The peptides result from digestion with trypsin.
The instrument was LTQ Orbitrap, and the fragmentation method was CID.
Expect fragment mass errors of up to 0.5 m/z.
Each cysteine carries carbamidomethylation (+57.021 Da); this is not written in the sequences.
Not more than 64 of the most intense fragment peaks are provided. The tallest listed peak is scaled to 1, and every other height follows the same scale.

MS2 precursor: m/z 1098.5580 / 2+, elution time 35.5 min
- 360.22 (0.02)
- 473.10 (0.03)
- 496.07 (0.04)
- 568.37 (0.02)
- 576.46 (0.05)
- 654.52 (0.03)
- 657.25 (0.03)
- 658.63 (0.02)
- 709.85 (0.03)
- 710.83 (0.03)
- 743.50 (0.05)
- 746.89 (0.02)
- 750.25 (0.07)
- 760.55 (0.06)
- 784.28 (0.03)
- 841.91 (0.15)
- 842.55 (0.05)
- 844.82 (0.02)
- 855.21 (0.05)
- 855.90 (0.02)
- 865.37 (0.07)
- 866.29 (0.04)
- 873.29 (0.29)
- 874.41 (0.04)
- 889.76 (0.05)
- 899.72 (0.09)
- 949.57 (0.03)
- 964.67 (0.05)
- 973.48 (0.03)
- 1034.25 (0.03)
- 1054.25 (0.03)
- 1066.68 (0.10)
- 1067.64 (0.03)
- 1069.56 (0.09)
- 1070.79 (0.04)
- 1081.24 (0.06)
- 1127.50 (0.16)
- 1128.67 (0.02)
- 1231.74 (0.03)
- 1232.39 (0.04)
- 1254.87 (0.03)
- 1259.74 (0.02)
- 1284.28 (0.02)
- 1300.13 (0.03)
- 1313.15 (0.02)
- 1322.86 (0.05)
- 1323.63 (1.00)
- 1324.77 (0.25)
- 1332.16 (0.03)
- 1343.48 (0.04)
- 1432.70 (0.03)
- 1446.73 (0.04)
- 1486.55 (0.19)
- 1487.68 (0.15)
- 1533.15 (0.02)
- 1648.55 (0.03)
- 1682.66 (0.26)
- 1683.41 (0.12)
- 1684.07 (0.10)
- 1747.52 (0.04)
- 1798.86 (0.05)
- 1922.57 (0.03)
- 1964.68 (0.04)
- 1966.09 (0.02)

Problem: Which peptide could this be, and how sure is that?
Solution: IAITDPVYPVYVDSNVM(+15.99)AGR [secure]

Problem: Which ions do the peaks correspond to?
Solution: 496.07 b5-18; 750.25 y7; 841.91 y15^2; 865.37 y8; 866.29 y8 isotope; 873.29 b8; 874.41 b8 isotope; 899.72 y16^2; 964.67 y9; 1069.56 b10; 1127.50 y10; 1128.67 y10 isotope; 1323.63 y12; 1324.77 y12 isotope; 1446.73 b13; 1486.55 y13; 1487.68 y13 isotope; 1682.66 y15

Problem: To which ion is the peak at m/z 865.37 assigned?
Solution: The peak at m/z 865.37 is the ion y8, which here means the last 8 residues (DSNVMAGR), charge 1+.

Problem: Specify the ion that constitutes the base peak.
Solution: The annotation at m/z 1323.63 is y12, which stands for the last 12 residues (PVYVDSNVMAGR), charge 1+.